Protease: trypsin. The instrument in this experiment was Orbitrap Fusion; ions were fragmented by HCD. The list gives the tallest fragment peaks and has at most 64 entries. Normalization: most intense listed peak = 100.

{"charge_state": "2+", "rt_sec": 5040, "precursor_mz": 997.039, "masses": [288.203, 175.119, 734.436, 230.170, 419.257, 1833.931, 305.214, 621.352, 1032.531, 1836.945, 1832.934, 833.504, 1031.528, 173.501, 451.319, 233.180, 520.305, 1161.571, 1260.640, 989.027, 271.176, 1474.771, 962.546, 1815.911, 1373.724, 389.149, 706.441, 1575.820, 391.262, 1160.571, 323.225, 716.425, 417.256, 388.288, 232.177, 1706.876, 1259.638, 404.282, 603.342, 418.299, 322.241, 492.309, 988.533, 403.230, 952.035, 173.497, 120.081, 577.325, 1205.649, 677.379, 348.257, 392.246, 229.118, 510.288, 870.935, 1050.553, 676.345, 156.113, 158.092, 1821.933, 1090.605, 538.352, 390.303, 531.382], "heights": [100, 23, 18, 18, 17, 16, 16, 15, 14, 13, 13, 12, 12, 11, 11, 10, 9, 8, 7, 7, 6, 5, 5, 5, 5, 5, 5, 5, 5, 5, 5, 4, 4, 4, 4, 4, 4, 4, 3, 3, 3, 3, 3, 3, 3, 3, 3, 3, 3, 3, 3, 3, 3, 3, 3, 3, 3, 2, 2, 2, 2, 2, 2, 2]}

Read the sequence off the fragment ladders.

The precursor's neutral mass is 1992.063 Da, given m/z 997.039 and charge 2+.

Starting from water plus a proton (19.018), the y series reads from the C-terminus:
y1 175.119: +156.101 = R
y2 288.203: +113.084 = L/I
y3 403.230: +115.027 = D
y5 676.345: +273.115 = a mass that would fit C(+57.02) + L/I, or S + W
y? 1031.528: +355.183 = an unresolved gap
y? 1160.571: +129.043 = E
y? 1259.638: +99.067 = V
What remains between the final y ion and the whole peptide (MH+)? 733.43 = an unresolved gap

The b ions, taken from the N-terminus, build up from a proton (1.007):
b1 419.257: +418.250 = N with the terminal +304.21
b2 520.305: +101.048 = T
b3 621.352: +101.047 = T
b4 734.436: +113.084 = L/I
b5 833.504: +99.068 = V
b6 962.546: +129.042 = E
b? 1090.605: +128.059 = a mass that would fit Q, or A + G

Between the cleavages of b 1090.605 and y 676.345, by the precursor mass: 227.13 = a mass that would fit A + R, or L/I + N, or Q + V

What the steps support is [+304.2071]-NTTLVE<128.059><227.13><273.115>DLR; they leave the rest open. Each L may be isoleucine.

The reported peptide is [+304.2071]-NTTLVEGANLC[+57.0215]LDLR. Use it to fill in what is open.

128.059 = GA (calculated 128.059)
227.13 = NL (calculated 227.127)
273.115 = C[+57.0215]L (calculated 273.115)
The peptide's calculated mass is 1992.063 Da.

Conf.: confident, 99%
Ion assignments: 175.119 (y1 +R); 288.203 (y2 +L); 403.230 (y3 +D); 676.345 (y5 +C[+57.0215]L); 1031.528 (y9); 1160.571 (y10 +E); 1259.638 (y11 +V); 419.257 (b1 +[+304.2071]-N); 520.305 (b2 +T); 621.352 (b3 +T); 734.436 (b4 +L); 833.504 (b5 +V); 962.546 (b6 +E); 1090.605 (b8 +GA); 158.092 (y1-NH3); 271.176 (y2-NH3); 603.342 (b3-H2O); 716.425 (b4-H2O); 391.262 (a1); 492.309 (a2); 706.441 (a4); 988.533 (prec-NH3^2); 229.118 (int. VE); 389.149 (int. C[+57.0215]LD); 305.214 (cleaved tag); 989.027 (prec-NH3^2 isotope); 1032.531 (y9 isotope)